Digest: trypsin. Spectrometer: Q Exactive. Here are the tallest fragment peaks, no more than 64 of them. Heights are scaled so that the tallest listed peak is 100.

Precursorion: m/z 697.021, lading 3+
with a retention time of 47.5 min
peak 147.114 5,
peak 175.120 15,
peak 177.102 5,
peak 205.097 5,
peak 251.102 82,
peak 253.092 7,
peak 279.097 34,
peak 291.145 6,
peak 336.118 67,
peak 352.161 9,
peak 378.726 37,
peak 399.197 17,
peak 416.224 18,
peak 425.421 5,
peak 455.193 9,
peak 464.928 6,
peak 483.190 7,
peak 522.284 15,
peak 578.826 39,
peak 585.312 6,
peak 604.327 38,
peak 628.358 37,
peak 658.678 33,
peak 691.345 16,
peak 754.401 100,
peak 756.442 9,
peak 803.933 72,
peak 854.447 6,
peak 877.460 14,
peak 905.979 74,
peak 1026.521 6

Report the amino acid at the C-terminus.
The residue is arginine (R).

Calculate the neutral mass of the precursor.
By the relation M = (m/z − 1.00728) × 3, M is 2088.041 Da.

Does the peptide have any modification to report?
No, none.

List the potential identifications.
DYGFVDHVLTADIARPGSR
Reliability: very high, 99%
Also possible: none close

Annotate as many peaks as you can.
175.120 = y1; 416.224 = y4; 756.442 = y7; 378.726 = y7++; 522.284 = y10++; 578.826 = y11++; 628.358 = y12++; 754.401 = y14++; 803.933 = y15++; 877.460 = y16++; 585.312 = y16+++; 905.979 = y17++; 658.678 = y18+++; 279.097 = b2; 336.118 = b3; 483.190 = b4; 399.197 = y4-NH3; 854.447 = y8-NH3; 1026.521 = y10-NH3; 251.102 = a2; 455.193 = a4; 691.345 = p-NH3+++; 177.102 = internal GF-CO; 205.097 = internal GF; 253.092 = internal DH; 352.161 = internal VDH